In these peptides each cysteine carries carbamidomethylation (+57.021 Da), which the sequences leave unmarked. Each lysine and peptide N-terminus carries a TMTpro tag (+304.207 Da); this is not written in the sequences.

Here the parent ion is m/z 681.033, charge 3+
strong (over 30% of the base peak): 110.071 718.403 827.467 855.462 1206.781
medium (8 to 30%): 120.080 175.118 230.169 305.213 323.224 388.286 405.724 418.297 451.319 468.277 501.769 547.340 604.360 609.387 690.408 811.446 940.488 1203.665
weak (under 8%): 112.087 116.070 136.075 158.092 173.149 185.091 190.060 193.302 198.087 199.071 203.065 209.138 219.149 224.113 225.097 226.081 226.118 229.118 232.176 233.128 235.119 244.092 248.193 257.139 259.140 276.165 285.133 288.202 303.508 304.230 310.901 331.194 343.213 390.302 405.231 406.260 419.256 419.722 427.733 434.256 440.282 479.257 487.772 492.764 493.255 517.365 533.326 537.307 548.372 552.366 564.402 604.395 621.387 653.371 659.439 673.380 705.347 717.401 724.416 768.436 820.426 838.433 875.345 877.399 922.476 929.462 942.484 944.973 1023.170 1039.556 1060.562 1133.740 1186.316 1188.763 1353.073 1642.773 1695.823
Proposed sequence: LEGNHFVESDGTK, firm, 99%
Modifications: only the fixed ones
Chemical formula: C77[13C]14H143N19[15N]4O29
Calculated monoisotopic mass: 2040.0773 Da
Share of listed intensity explained: 61%
Measured neutral mass: 2040.077 Da
Stretches of unproven order: none
Identified fragments: y1+ at 451.319; y2+ at 552.366; y3+ at 609.387; y4+ at 724.416; y5+ at 811.446; y6+ at 940.488; y7+ at 1039.556; b1+ at 418.297; b2+ at 547.340; b3+ at 604.360; b4+ at 718.403; b5+ at 855.462; b6++ at 501.769; y6-H2O+ at 922.476; b5-NH3+ at 838.433; b5-NH3++ at 419.722; b6-H2O++ at 492.764; b6-NH3++ at 493.255; a1+ at 390.302; a4+ at 690.408; a5+ at 827.467; int. SD at 203.065; int. VE at 229.118; int. HF-CO at 257.139; int. HF at 285.133; imm(H) at 110.071; imm(F) at 120.080; whole tag at 305.213

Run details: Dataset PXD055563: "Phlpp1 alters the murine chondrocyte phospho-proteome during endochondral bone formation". Organism of origin: Mus musculus. Experimental condition: material: chondrocytes; extract: total protein (unenriched); fraction: 11. enzyme=trypsin. The spectra were recorded on Orbitrap Fusion Lumos.